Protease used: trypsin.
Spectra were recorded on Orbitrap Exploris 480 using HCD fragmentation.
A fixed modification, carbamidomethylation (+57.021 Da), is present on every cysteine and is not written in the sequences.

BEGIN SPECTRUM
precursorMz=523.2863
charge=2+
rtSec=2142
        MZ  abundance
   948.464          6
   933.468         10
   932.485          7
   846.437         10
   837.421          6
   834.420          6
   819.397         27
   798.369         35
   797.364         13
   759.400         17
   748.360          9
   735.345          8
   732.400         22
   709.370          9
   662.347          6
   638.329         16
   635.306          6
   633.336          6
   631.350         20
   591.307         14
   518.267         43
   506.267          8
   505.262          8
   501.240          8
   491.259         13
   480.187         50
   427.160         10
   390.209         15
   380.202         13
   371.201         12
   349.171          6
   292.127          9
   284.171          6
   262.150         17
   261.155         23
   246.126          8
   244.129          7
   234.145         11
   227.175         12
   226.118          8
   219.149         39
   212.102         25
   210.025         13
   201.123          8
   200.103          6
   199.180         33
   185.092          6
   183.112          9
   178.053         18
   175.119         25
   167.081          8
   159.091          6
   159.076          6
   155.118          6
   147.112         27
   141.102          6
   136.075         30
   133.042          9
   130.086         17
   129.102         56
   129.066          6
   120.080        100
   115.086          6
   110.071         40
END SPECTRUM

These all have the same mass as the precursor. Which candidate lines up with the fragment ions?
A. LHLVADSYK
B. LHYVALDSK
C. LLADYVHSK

C - LLADYVHSK. Matched b and y ion counts: 2 for A, 4 for B and 8 for C.

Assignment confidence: 99%
Fragment matches:
y1-H2O	129.102
immonium H	110.071
a2	199.180
immonium Y	136.075
y7	819.397
y1	147.112
y1-NH3	130.086
y3	371.201
b2	227.175
y2	234.145
y6	748.360
y8	932.485
y5	633.336